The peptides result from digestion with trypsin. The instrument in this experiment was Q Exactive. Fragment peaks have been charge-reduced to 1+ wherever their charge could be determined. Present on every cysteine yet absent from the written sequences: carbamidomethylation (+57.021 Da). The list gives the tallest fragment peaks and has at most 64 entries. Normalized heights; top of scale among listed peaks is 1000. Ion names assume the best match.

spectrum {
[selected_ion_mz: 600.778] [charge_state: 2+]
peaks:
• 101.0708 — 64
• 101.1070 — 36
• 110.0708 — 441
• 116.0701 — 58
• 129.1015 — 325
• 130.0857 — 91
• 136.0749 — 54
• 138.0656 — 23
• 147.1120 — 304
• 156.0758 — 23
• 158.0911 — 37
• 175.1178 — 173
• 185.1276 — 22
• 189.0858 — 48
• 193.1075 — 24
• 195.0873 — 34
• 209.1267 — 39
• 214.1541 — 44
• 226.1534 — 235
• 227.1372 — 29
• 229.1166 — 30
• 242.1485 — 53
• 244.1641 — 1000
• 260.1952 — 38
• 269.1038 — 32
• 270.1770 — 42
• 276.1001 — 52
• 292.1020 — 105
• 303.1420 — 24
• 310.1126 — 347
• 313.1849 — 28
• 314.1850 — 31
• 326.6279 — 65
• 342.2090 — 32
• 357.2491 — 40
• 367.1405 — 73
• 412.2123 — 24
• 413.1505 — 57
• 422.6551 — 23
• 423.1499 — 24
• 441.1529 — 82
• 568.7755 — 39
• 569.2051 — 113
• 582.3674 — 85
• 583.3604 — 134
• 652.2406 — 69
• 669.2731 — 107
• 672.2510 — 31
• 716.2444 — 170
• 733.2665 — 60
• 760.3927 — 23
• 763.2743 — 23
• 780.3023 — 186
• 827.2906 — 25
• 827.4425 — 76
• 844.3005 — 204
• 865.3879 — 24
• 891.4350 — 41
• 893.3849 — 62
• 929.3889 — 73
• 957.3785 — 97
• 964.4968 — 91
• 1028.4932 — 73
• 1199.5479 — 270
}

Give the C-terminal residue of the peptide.
Lysine, symbol K.

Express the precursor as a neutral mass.
1199.541 Da [(m/z − 1.00728) × 2].

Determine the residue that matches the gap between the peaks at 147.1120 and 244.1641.
Gap of 97.0521 observed, consistent with residue mass 97.0528 for proline (P).

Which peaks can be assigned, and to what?
y1+ at 147.1120, y2+ at 244.1641, y3+ at 357.2491, y6+ at 760.3927, y7+ at 891.4350, y8+ at 1028.4932, b3+ at 310.1126, b4+ at 441.1529, b5+ at 569.2051, b6+ at 716.2444, b7+ at 844.3005, b7++ at 422.6551, b8+ at 957.3785, y1-H2O+ at 129.1015, y1-NH3+ at 130.0857, y2-H2O+ at 226.1534, y2-NH3+ at 227.1372, y7-CH4SO+ at 827.4425, y8-CH4SO+ at 964.4968, b3-H2O+ at 292.1020, b5-H2O++ at 276.1001, b7-CH4SO+ at 780.3023, b8-CH4SO+ at 893.3849, a8+ at 929.3889, parent-CH4SO++ at 568.7755, internal-GH at 195.0873, internal-QI-CO at 214.1541, internal-QI at 242.1485, internal-HM at 269.1038, Imm-Q at 101.0708, Imm-K at 101.1070, Imm-H at 110.0708

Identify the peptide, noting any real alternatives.
DGHMQM(ox)QIPK
Match probability: 0.99